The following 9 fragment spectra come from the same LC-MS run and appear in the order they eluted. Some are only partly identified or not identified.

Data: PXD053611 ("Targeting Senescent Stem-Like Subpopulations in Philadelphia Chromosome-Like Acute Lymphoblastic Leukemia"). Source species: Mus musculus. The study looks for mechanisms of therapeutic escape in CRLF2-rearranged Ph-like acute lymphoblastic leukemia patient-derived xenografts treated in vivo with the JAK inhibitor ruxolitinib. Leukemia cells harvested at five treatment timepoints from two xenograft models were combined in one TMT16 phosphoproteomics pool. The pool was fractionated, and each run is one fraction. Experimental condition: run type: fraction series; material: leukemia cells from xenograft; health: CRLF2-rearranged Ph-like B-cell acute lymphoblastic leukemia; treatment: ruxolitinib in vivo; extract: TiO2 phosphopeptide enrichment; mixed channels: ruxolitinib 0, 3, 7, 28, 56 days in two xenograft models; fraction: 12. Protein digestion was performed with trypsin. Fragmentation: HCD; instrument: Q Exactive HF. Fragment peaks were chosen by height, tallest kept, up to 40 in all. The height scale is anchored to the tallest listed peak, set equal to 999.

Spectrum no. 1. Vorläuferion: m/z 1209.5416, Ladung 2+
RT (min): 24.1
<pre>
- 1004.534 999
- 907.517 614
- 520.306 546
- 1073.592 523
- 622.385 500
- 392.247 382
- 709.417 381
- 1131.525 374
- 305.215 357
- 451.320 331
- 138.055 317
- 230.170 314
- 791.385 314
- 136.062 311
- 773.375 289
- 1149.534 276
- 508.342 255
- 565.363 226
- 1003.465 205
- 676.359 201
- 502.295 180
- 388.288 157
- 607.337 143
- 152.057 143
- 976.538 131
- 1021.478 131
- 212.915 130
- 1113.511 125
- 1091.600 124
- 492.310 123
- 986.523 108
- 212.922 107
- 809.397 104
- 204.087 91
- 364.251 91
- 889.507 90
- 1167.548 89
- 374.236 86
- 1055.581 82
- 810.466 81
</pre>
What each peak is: 907.517 -> y7+ | 520.306 -> b2+ | 1073.592 -> y9-H3PO4+ | 622.385 -> y4+ | 392.247 -> b1+ | 709.417 -> y5+ | 305.215 -> cleaved tag | 451.320 -> y1+ | 791.385 -> b5-H2O+ | 1149.534 -> b8-H3PO4+ | 508.342 -> y2+ | 565.363 -> y3+ | 676.359 -> b4-H2O+ | 502.295 -> b2-H2O+ | 607.337 -> b3+ | 976.538 -> y8-H3PO4+ | 1021.478 -> b7-H3PO4+ | 492.310 -> a2+ | 809.397 -> b5+ | 364.251 -> a1+ | 889.507 -> y7-H2O+ | 810.466 -> y6+
Sequence: (+304.21)-SQSSDT(+79.97)EQPS(+79.97)PTSGGGK(+304.21), strong; alternatively (+304.21)-SQSS(+79.97)DTEQPS(+79.97)PTSGGGK(+304.21), very weak
The doubt is over which residue is modified.
Monoisotopic mass: 2417.0646 Da
Source protein: Eukaryotic translation initiation factor 4B (Eif4b, Q8BGD9)
Species: Mus musculus
Observed mass: 2417.069 Da

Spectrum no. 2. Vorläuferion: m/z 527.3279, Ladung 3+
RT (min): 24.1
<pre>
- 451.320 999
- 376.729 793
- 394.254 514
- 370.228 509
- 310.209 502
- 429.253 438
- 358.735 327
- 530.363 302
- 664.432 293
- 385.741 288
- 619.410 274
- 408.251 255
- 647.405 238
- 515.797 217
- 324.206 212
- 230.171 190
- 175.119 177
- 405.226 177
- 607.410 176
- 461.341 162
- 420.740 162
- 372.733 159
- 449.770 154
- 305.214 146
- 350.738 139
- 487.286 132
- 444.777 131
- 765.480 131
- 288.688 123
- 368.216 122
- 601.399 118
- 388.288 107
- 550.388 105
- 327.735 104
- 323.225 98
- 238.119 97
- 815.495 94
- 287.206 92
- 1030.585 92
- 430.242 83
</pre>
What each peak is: nothing assigned
Sequence: unknown
Observed mass: 1578.962 Da

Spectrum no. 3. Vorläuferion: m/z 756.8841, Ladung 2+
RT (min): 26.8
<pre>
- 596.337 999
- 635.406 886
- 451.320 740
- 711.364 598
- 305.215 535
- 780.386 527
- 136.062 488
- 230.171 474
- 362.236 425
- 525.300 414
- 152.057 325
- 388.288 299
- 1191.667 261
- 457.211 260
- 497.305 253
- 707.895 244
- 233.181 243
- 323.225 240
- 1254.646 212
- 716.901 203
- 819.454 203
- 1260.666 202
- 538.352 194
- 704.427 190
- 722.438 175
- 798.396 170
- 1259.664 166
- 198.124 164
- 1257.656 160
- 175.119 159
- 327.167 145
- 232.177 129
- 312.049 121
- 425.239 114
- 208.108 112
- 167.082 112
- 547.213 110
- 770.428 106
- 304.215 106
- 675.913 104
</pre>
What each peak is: nothing assigned
Sequence: no confident match
Observed mass: 1511.754 Da

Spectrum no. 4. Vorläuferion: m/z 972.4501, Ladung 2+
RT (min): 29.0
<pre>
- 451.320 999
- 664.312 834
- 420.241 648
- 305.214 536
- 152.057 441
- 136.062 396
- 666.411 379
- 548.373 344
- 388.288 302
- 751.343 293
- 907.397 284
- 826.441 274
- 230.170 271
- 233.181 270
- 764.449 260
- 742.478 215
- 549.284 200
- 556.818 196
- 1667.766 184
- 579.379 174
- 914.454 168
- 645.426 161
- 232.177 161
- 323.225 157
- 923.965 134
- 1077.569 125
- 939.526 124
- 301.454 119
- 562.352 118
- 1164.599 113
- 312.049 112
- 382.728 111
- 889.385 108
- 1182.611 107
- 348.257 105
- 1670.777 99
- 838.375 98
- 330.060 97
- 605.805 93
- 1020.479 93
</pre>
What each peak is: 451.320 -> y1+ | 664.312 -> b3+ | 420.241 -> b1+ | 305.214 -> cleaved tag | 666.411 -> y3+ | 751.343 -> b4+ | 907.397 -> b6-H3PO4+ | 826.441 -> y4+ | 549.284 -> b2+ | 579.379 -> y2+ | 939.526 -> y5+ | 562.352 -> y2-NH3+ | 1182.611 -> y8-H3PO4+ | 838.375 -> b5+ | 1020.479 -> b7-H3PO4+
Sequence: (+304.21)-DEDSSS(+79.97)LC(+57.02)SQK(+304.21), very strong
Monoisotopic mass: 1942.8840 Da
Source protein: Dedicator of cytokinesis protein 11 (Dock11, A2AF47)
Species: Mus musculus
Observed mass: 1942.886 Da

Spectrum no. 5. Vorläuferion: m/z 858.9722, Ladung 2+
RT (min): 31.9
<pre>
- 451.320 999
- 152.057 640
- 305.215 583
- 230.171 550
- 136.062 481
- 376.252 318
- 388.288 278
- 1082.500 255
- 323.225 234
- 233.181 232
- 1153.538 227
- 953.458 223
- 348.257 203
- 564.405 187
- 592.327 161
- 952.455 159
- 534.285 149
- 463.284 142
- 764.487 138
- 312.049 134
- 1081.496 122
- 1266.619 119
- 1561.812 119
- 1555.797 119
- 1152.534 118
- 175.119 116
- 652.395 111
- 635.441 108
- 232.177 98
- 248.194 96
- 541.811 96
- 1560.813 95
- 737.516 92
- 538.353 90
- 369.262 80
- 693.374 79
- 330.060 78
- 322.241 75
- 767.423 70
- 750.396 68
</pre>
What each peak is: nothing assigned
Sequence: none found
Observed mass: 1715.930 Da
Several fragments fit a peptide of similar m/z: (+304.21)-ASETGSDEAIK(+304.21), charge 2, m/z 858.47; its peaks: 451.320 -> y1+ | 463.284 -> b2+ | 564.405 -> y2+ | 592.327 -> b3+ | 635.441 -> y3+ | 693.374 -> b4+ | 750.396 -> b5+ | 764.487 -> y4+ | 952.455 -> b7+ | 1081.496 -> b8+ | 1152.534 -> b9+

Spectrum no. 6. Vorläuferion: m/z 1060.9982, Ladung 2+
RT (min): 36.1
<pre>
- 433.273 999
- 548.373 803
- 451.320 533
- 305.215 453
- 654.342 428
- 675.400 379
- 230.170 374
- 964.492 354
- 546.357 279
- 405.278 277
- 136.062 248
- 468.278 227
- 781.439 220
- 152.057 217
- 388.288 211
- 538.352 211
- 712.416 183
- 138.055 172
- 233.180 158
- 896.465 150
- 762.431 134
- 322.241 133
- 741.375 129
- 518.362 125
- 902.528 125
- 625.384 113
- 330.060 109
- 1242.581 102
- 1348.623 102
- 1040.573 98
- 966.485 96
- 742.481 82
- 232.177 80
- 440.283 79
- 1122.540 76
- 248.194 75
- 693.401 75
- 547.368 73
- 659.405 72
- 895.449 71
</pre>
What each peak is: 433.273 -> b1+ | 451.320 -> y1+ | 305.215 -> cleaved tag | 675.400 -> b3+ | 964.492 -> b6+ | 546.357 -> b2+ | 405.278 -> a1+ | 781.439 -> y5-H3PO4+ | 538.352 -> y2+ | 712.416 -> y4+ | 896.465 -> y6-H3PO4+ | 762.431 -> b4+ | 518.362 -> a2+ | 625.384 -> y3+ | 1242.581 -> b8+ | 1348.623 -> y10-H3PO4+
Sequence: (+304.21)-QIESSDYDS(+79.97)SSSK(+304.21), very strong
Monoisotopic mass: 2119.9808 Da
Source protein: Inhibitor of growth protein 4 (Ing4, Q8C0D7)
Species: Mus musculus
Observed mass: 2119.982 Da

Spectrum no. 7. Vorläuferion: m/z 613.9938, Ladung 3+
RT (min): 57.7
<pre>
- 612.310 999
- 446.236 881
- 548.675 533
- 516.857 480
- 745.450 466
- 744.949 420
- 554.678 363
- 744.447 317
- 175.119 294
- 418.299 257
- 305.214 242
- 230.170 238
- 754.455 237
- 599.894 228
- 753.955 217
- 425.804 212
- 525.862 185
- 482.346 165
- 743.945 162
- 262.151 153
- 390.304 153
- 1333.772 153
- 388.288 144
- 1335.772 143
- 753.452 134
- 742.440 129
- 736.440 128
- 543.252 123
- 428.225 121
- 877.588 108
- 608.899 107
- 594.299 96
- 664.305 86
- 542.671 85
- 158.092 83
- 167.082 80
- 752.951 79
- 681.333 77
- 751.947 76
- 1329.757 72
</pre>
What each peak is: 612.310 -> y6-H3PO4+ | 446.236 -> y4+ | 516.857 -> b4-H3PO4++ | 175.119 -> y1+ | 418.299 -> b1+ | 305.214 -> cleaved tag | 425.804 -> b2++ | 482.346 -> b3++ | 262.151 -> y2+ | 390.304 -> a1+ | 428.225 -> y4-H2O+ | 158.092 -> y1-NH3+
Sequence: (+304.21)-LK(+304.21)LS(+79.97)PS(+79.97)PSSR, strong; alternatively (+304.21)-LK(+304.21)LS(+79.97)PSPS(+79.97)SR, very weak
The doubt is over which residue is modified.
Monoisotopic mass: 1838.9554 Da
Observed mass: 1838.960 Da

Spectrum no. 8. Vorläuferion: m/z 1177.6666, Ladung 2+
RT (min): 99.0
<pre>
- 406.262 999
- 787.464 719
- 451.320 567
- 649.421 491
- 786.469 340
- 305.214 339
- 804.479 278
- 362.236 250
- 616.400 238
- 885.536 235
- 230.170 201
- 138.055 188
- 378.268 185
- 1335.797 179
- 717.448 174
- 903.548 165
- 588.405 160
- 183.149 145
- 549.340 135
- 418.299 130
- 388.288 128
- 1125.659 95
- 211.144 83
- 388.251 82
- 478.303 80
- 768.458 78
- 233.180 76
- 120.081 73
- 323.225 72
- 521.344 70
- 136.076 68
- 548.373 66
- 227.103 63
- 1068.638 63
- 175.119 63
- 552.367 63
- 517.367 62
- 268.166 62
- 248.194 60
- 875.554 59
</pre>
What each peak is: 406.262 -> b1+ | 451.320 -> y1+ | 649.421 -> y3+ | 786.469 -> b5-H2O+ | 305.214 -> cleaved tag | 804.479 -> b5+ | 616.400 -> b3+ | 885.536 -> b6-H2O+ | 378.268 -> a1+ | 717.448 -> b4+ | 903.548 -> b6+ | 588.405 -> a3+ | 183.149 -> int. PI-CO | 549.340 -> int. PLGPLA | 211.144 -> int. PI | 478.303 -> int. PLGPL | 552.367 -> y2+ | 268.166 -> int. PLG | 875.554 -> a6+
Sequence: (+304.21)-TPITSVPLGPLASS(+79.97)PTK(+304.21), moderate; alternatively (+304.21)-TPITSVPLGPLAS(+79.97)SPTK(+304.21), very weak
The doubt is over which residue is modified.
Source protein: Zinc finger homeobox protein 3 (Zfhx3, Q61329)
Species: Mus musculus
Observed mass: 2353.319 Da

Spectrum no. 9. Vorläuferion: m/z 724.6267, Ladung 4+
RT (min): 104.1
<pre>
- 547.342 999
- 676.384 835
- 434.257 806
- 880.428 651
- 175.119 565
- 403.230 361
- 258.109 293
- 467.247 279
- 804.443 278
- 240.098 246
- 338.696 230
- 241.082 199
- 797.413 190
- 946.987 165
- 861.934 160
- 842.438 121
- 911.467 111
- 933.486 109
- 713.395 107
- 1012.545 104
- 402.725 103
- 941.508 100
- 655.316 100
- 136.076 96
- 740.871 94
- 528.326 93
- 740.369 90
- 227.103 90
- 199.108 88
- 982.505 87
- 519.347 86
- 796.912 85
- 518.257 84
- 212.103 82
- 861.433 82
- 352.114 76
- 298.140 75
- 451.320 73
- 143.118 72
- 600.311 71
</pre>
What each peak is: nothing assigned
Sequence: unidentified
Observed mass: 2894.478 Da